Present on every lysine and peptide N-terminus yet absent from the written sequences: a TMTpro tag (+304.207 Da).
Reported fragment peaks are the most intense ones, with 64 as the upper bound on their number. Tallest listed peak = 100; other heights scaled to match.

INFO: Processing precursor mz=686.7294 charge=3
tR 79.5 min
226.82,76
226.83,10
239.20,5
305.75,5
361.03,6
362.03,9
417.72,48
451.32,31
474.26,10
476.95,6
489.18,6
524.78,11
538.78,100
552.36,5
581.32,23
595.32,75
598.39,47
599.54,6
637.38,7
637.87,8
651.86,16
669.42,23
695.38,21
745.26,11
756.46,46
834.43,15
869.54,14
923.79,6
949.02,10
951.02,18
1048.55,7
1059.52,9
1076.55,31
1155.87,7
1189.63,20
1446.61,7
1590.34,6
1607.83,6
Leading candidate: REEDLEIISAFK
Reliability: almost certain
Alternative assignments: n/a
Mods: only the fixed ones
Elemental formula: C80[13C]14H154N18[15N]4O28
Theoretical neutral mass: 2057.1654 Da
Bonds covered: 8 of 11
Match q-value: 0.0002
Protein match: GTPase Der (engA, Q6MLR3)
Position in protein: 244-255
Organism: Bdellovibrio bacteriovorus
Order not fixed by the main ion series: R1-D4
Interpreted peaks:
538.78 → b6++
595.32 → b7++
417.72 → b4++
598.39 → y2+
756.46 → y4+
1076.55 → b6+
451.32 → y1+
669.42 → y3+
695.38 → b9++
1189.63 → b7+
651.86 → b8++
834.43 → b4+
869.54 → y5+
474.26 → b5++
1059.52 → b6-NH3+
1048.55 → a6+

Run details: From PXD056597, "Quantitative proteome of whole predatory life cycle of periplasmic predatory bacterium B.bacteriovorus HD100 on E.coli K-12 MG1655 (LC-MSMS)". Taxonomy: Bdellovibrio bacteriovorus HD100. Enzyme used for proteolysis: trypsin. These spectra were measured on Orbitrap Fusion Lumos.